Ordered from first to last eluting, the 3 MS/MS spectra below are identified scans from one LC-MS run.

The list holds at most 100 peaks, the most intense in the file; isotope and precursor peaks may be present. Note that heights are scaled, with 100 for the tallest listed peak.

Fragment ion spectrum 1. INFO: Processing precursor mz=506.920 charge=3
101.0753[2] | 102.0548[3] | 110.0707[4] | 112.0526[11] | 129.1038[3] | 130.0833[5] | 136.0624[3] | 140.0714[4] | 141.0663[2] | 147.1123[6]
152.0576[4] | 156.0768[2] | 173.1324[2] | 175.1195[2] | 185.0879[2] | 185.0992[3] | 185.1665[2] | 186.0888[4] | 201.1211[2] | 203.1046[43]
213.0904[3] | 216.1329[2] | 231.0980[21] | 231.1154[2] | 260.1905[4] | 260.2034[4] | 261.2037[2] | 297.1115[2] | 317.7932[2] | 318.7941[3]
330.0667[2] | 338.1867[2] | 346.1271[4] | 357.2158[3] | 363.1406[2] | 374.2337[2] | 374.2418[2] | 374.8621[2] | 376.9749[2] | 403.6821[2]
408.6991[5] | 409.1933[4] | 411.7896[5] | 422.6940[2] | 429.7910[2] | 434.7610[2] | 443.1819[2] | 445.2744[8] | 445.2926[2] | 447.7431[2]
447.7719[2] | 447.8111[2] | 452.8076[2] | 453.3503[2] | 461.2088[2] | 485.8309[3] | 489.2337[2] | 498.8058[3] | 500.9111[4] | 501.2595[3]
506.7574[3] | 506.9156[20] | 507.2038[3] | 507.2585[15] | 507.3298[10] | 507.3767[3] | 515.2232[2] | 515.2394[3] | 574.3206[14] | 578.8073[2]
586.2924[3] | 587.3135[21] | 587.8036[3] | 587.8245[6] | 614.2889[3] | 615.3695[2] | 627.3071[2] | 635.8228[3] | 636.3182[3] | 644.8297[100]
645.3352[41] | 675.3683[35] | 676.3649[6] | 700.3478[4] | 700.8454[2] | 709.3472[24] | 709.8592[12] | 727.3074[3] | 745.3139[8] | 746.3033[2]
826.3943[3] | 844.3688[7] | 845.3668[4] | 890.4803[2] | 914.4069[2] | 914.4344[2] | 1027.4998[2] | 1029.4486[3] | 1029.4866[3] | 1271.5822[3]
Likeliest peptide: TEDQRDVTEANLK (near certain)
Modified residues: none | Residues the ladder does not order: Q4-D6
Assignments: 102.0548 imm E, 129.1038 y(1)-H2O, 130.0833 y(1)-NH3, 147.1123 y(1), 173.1324 int VT-CO, 186.0888 int AN, 201.1211 int VT, 203.1046 a(2), 213.0904 b(2)-H2O, 231.0980 b(2), 260.1905 y(2), 338.1867 y(6)^2, 346.1271 b(3), 357.2158 y(3)-NH3, 374.2418 y(3), 422.6940 b(7)^2, 445.2744 y(4), 500.9111 precursor-H2O^3, 506.9156 precursor^3, 507.2585 precursor^3 M+1, 515.2232 int DQRD, 574.3206 y(5), 578.8073 y(10)-NH3^2, 587.3135 y(10)^2, 587.8245 y(10)^2 M+1, 635.8228 y(11)-H2O^2, 636.3182 y(11)-NH3^2, 644.8297 y(11)^2, 645.3352 y(11)^2 M+1, 675.3683 y(6), 676.3649 y(6) M+1, 700.3478 y(12)-H2O^2, 700.8454 y(12)-H2O^2 M+1, 709.3472 y(12)^2, 709.8592 y(12)^2 M+1, 727.3074 b(6)-H2O, 745.3139 b(6), 844.3688 b(7), 845.3668 b(7) M+1

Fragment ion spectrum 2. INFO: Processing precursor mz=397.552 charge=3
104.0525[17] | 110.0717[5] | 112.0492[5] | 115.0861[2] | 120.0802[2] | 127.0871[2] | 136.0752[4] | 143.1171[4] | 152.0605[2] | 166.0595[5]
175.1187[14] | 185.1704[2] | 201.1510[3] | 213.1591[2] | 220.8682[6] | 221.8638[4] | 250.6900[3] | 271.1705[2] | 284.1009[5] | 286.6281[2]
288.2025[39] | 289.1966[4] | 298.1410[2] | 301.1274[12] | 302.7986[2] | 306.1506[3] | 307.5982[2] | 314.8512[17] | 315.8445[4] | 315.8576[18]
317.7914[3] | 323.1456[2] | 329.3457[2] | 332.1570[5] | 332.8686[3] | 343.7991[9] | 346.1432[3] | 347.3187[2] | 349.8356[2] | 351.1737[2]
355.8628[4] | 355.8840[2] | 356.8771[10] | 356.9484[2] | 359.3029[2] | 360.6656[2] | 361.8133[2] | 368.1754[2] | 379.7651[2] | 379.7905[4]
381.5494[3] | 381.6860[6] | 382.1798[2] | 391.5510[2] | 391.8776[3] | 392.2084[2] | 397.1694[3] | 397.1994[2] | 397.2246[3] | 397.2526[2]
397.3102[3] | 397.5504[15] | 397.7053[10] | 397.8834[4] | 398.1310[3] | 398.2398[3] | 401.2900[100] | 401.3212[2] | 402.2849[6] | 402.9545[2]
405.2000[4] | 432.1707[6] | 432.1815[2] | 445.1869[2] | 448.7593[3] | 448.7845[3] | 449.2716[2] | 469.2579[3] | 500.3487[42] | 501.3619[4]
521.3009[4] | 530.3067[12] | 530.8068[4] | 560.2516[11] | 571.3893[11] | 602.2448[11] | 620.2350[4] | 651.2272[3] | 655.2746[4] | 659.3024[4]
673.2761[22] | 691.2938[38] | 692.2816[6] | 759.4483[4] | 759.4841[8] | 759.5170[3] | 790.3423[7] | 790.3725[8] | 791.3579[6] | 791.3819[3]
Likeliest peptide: MYHSTAVLLR (near certain)
Modified residues: none | Residues the ladder does not order: S4-T5
Assignments: 104.0525 imm M, 110.0717 imm H, 136.0752 imm Y, 175.1187 y(1), 201.1510 y(3)^2, 213.1591 int VL, 250.6900 y(4)^2, 271.1705 y(2)-NH3, 288.2025 y(2), 301.1274 int YH, 346.1432 b(6)^2, 391.5510 precursor-H2O^3, 391.8776 precursor-NH3^3, 392.2084 precursor-NH3^3 M+1, 397.5504 precursor^3, 397.8834 precursor^3 M+1, 401.2900 y(3), 432.1707 b(3), 448.7593 y(8)^2, 500.3487 y(4), 521.3009 y(9)-H2O^2, 530.3067 y(9)^2, 530.8068 y(9)^2 M+1, 571.3893 y(5), 602.2448 b(5)-H2O, 620.2350 b(5), 673.2761 b(6)-H2O, 691.2938 b(6), 759.4841 y(7), 790.3423 b(7), 791.3579 b(7) M+1

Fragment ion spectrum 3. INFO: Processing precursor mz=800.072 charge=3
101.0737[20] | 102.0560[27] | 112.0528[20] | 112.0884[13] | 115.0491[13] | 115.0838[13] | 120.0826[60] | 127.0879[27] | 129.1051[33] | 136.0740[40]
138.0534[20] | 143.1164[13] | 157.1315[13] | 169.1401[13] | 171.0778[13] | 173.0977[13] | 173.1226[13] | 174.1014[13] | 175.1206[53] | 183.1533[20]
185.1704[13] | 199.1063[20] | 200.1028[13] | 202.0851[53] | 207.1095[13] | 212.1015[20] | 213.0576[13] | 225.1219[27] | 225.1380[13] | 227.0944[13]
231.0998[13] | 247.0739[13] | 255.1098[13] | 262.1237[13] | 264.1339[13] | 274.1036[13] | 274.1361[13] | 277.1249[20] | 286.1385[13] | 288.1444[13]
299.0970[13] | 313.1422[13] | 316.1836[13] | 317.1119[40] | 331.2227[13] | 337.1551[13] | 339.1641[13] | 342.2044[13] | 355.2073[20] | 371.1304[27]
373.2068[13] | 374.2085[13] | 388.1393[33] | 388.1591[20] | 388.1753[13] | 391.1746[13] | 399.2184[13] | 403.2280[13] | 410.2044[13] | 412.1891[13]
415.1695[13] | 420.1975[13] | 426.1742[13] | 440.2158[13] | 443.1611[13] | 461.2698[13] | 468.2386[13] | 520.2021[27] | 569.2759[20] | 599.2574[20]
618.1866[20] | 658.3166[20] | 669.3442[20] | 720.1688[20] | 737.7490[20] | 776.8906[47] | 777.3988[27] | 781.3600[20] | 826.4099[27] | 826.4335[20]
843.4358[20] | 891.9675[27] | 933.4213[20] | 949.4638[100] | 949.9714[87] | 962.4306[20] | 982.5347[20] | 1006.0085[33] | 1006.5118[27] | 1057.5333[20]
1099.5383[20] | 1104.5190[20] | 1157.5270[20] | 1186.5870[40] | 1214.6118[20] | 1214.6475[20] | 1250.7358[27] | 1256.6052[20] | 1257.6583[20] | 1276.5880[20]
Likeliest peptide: NSDAIDMVSYAPLFVNTNDRR (very likely)
Modified residues: none | Residues the ladder does not order: N1-S2, Y10-D19
Assignments: 112.0884 imm R-NH3, 120.0826 imm F, 136.0740 imm Y, 175.1206 y(1), 202.0851 b(2), 274.1036 int SDA, 299.0970 b(3)-H2O, 317.1119 b(3), 331.2227 y(2), 371.1304 b(4)-NH3, 388.1393 b(4), 599.2574 b(6)-NH3, 776.8906 y(13)^2, 777.3988 y(13)^2 M+1, 826.4335 y(14)^2, 891.9675 y(15)^2, 933.4213 b(9), 949.4638 y(16)^2, 949.9714 y(16)^2 M+1, 1006.0085 y(17)^2, 1006.5118 y(17)^2 M+1, 1214.6118 y(10)-NH3

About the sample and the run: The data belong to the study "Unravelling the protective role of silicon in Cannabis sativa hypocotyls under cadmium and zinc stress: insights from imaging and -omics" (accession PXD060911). The biological source of the sample is Cannabis sativa. The study asks how cadmium and zinc stress affect bast fibre formation in young hemp hypocotyls, and whether silicon protects against them. Plants were grown as control, silicon alone, cadmium, cadmium plus silicon, zinc, and zinc plus silicon, with 4 biological replicates each. Hypocotyl cell wall proteins were extracted in fractions and analysed by proteomics alongside microscopy. Peptides were generated by digestion with trypsin. Tandem mass spectra were obtained on TripleTOF 6600 by means of CID fragmentation.